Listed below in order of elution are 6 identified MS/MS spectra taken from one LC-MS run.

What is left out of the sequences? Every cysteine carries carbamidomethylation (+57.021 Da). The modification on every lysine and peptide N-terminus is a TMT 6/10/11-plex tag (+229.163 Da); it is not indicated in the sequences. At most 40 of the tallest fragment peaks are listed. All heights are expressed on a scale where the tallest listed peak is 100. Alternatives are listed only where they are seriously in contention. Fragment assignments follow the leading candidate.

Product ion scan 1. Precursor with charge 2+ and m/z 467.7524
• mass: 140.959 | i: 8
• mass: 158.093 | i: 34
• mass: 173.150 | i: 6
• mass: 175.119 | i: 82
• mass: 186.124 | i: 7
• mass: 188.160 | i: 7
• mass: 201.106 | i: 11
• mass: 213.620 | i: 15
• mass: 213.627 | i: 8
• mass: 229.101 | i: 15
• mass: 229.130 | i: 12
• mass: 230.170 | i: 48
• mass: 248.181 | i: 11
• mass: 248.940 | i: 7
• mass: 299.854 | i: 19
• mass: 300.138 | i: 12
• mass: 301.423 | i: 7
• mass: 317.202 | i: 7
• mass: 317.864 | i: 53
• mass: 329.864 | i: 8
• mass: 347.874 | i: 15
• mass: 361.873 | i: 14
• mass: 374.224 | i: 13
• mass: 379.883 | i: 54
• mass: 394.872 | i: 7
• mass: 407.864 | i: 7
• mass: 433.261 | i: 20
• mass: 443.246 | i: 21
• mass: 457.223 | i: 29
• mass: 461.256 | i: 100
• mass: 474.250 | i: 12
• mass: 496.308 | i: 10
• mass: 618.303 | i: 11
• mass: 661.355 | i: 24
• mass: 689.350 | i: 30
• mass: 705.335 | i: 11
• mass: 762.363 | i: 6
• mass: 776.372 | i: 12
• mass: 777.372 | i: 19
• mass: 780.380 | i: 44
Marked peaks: 175.119: y1 +R; 474.250: y4 +PMA; 618.303: y6 +GS; 317.202: b1 +S; 374.224: b2 +G; 461.256: b3 +S; 689.350: b5 +PM; 158.093: y1-NH3; 229.130: y2-NH3; 457.223: y4-NH3; 443.246: b3-H2O; 433.261: a3; 661.355: a5; 201.106: int. PM-CO; 229.101: int. PM; 300.138: int. PMA; 230.170: cleaved tag
Top candidate: SGSPMAR 99%

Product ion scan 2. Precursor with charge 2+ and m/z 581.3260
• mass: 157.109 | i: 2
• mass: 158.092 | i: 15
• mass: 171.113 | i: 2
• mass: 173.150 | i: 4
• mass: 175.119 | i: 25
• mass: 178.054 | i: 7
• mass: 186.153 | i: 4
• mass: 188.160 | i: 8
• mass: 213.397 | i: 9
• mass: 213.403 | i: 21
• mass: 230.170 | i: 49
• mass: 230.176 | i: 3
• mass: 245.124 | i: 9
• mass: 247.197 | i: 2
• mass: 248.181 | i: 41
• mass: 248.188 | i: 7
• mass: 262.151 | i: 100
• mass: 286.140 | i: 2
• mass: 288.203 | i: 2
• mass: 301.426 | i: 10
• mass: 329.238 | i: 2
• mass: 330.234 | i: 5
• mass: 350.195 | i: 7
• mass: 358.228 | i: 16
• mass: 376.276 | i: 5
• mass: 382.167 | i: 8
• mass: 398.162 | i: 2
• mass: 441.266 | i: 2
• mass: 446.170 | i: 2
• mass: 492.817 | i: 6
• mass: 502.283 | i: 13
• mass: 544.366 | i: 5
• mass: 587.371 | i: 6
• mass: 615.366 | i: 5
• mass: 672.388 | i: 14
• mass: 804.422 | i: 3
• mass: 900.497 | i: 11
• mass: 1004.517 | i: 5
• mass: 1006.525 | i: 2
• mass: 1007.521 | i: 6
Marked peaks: 175.119: y1 +R; 262.151: y2 +S; 804.422: y8; 358.228: b1 +Q; 502.283: b3 +SG; 615.366: b4 +I; 672.388: b5 +G; 900.497: b7 +LD; 157.109: y1-H2O; 158.092: y1-NH3; 245.124: y2-NH3; 350.195: y7-H2O++; 330.234: a1; 587.371: a4; 171.113: int. GI; 286.140: int. GLD; 230.170: cleaved tag
Top candidate: QSGIGLDSR 99%

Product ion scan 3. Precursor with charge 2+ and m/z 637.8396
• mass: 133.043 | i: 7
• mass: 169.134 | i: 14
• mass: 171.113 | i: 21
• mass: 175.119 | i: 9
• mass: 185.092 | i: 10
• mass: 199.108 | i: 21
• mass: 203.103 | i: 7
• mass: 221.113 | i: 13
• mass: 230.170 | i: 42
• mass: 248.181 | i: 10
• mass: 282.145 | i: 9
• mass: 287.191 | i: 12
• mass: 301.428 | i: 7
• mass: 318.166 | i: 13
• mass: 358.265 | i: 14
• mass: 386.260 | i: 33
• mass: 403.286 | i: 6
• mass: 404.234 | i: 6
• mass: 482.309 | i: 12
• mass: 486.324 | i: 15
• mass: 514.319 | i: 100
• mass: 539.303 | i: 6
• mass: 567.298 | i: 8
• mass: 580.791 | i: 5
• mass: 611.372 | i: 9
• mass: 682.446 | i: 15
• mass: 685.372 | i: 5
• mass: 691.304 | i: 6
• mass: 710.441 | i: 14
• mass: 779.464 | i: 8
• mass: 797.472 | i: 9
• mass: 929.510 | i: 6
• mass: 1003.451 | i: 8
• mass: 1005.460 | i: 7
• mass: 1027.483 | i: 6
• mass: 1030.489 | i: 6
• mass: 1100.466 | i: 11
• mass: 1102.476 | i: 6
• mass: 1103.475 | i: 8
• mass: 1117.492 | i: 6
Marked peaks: 221.113: y2 +TT; 318.166: y3 +P; 287.191: b1 +G; 386.260: b2 +V; 514.319: b3 +Q; 611.372: b4 +P; 710.441: b5 +V; 797.472: b6 +S; 203.103: y2-H2O; 779.464: b6-H2O; 358.265: a2; 486.324: a3; 682.446: a5; 171.113: int. PT-CO; 199.108: int. PT; 133.043: C(cam) immonium; 230.170: cleaved tag
Top candidate: GVQPVSCPTT 90%

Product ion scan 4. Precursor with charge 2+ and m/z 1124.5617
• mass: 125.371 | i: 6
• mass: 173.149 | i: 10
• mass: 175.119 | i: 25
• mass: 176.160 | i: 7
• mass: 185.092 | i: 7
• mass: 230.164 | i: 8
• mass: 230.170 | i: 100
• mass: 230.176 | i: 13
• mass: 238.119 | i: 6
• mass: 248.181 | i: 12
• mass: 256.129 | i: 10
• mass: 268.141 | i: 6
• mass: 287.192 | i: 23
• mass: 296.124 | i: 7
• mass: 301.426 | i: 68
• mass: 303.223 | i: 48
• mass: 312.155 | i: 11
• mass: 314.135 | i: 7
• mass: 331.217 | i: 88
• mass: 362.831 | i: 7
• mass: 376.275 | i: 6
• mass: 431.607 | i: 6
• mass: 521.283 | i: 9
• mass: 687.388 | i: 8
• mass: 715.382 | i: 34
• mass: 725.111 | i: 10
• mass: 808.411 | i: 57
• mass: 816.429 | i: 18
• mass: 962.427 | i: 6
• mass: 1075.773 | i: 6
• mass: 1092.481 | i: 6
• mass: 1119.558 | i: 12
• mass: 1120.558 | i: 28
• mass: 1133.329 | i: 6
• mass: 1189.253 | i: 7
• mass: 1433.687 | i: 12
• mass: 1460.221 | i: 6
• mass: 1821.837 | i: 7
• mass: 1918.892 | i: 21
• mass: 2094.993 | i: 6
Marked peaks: 175.119: y1 +R; 521.283: y4 +FAQ; 808.411: y6 +WT; 1119.558: y9 +PVD; 331.217: b1 +T; 715.382: b5; 816.429: b6 +T; 303.223: a1; 687.388: a5; 238.119: int. PSA-H2O; 256.129: int. PSA; 296.124: int. PSE-H2O; 312.155: int. PVD; 314.135: int. PSE; 230.170: cleaved tag
Top candidate: TPSAETPSEPVDWTFAQR 90%

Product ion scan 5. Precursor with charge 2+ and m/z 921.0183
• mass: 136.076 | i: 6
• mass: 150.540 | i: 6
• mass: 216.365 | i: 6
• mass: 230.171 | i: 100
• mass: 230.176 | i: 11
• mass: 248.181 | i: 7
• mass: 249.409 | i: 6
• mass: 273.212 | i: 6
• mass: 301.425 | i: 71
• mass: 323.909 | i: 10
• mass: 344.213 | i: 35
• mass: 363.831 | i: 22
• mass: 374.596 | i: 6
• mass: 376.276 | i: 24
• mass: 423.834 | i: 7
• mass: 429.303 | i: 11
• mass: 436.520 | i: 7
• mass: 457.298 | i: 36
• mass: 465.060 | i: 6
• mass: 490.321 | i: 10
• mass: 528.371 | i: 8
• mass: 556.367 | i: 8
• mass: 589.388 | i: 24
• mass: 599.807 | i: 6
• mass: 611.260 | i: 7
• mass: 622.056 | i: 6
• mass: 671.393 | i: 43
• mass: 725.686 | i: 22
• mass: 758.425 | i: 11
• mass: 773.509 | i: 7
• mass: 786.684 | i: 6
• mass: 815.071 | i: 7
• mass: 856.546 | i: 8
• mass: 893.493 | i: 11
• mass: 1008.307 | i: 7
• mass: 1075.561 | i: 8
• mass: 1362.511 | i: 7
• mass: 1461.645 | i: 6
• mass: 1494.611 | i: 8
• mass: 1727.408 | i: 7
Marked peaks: 376.276: y1 +K; 490.321: y2 +N; 589.388: y3 +V; 773.509: y5 +AI; 344.213: b1 +N; 457.298: b2 +L; 556.367: b3 +V; 671.393: b4 +D; 758.425: b5 +S; 856.546: y6-CH4SO; 1075.561: b8-CH4SO; 429.303: a2; 528.371: a3; 136.076: Y immonium; 230.171: cleaved tag
Top candidate: NLVDSYM(ox)AIVNK 99%

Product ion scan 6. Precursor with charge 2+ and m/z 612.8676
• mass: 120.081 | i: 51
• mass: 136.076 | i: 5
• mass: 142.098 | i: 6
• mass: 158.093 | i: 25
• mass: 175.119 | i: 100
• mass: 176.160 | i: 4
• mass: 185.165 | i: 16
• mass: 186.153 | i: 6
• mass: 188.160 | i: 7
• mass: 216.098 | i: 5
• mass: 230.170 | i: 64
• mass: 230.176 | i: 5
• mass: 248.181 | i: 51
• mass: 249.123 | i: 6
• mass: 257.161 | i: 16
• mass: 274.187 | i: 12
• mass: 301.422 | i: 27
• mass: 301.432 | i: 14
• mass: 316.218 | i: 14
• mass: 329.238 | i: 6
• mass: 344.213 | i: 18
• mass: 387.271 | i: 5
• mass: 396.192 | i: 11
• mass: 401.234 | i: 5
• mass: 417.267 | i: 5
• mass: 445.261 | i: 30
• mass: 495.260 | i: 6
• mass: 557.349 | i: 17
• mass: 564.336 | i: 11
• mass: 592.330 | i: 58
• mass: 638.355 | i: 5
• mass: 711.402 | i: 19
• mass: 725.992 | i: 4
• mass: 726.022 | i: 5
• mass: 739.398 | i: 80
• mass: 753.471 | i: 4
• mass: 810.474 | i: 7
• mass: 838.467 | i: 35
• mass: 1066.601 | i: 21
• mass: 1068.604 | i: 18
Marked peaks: 175.119: y1 +R; 274.187: y2 +V; 387.271: y3 +L; 344.213: b1 +N; 445.261: b2 +T; 592.330: b3 +F; 739.398: b4 +F; 838.467: b5 +V; 158.093: y1-NH3; 257.161: y2-NH3; 316.218: a1; 417.267: a2; 564.336: a3; 711.402: a4; 810.474: a5; 249.123: int. TF; 396.192: int. TFF; 495.260: int. TFFV; 120.081: F immonium; 230.170: cleaved tag
Top candidate: NTFFVLVR 99%

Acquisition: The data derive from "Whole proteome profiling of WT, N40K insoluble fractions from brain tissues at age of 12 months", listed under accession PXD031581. The origin of the sample is Mus musculus. Sample details: run type: fraction series; material: hippocampus; time: 12 months of age; extract: RIPA-insoluble fraction (8 M urea, 2% SDS); tmt mix: wild type and N40K transgenic; fraction: 34. Enzyme used for proteolysis: trypsin. How were the spectra acquired? On Q Exactive HF, using HCD.